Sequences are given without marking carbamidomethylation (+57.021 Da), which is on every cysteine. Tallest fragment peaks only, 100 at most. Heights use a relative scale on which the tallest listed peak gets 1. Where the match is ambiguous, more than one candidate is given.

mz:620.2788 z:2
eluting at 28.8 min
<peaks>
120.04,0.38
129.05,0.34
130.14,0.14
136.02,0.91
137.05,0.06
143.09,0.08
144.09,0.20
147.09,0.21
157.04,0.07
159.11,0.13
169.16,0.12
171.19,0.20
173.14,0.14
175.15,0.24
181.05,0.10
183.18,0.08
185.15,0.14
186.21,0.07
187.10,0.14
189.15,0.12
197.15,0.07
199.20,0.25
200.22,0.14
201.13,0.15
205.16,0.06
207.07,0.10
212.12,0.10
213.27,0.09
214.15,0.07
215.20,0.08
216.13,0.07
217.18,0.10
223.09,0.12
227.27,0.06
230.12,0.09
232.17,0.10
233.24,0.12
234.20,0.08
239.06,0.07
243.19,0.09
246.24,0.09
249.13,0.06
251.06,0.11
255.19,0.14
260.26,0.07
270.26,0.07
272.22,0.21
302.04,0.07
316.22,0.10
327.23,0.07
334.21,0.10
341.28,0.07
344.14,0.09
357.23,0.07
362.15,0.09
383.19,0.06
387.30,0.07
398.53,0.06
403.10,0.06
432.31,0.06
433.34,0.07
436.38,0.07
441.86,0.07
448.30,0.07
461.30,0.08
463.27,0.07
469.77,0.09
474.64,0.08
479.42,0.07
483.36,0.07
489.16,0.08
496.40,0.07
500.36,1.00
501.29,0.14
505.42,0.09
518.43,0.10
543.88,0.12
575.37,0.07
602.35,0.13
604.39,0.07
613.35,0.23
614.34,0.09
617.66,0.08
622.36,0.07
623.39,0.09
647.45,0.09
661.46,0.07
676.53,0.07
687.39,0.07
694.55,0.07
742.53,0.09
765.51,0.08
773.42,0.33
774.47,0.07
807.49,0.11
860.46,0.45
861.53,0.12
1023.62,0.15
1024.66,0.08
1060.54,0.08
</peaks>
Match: ESYSCLPMPR, probability 99%
Mods: only the fixed ones
Mass error: +0.5 ppm
Matched intensity: 38%
Cleavages seen: 7 of 9
Source protein: Metalloprotease TldD homolog (tldD, P57478)
Precursor neutral mass: 1238.543 Da
Explained peaks: 175.15 [y1], 272.22 [y2], 500.36 [y4], 613.35 [y5], 773.42 [y6], 387.30 [y6^2], 860.46 [y7], 1023.62 [y8], 217.18 [b2], 255.19 [y2-17], 483.36 [y4-17], 199.20 [b2-18], 362.15 [b3-18], 189.15 [a2], 136.02 [imm. Y], 501.29 [y4 M+1], 614.34 [y5 M+1], 774.47 [y6 M+1], 861.53 [y7 M+1], 1024.66 [y8 M+1]

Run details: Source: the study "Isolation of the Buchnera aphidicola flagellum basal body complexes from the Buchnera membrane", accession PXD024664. Organism(s): Buchnera aphidicola str. APS (Acyrthosiphon pisum). Experimental condition: strain: APS (symbiont of Acyrthosiphon pisum); material: Buchnera cells isolated from pea aphids; host: Acyrthosiphon pisum line LSR1, 4th instar. The peptides come from proteins digested with trypsin. Instrument of acquisition: Orbitrap Fusion. The fragment scans are low resolution (about ±0.5 m/z).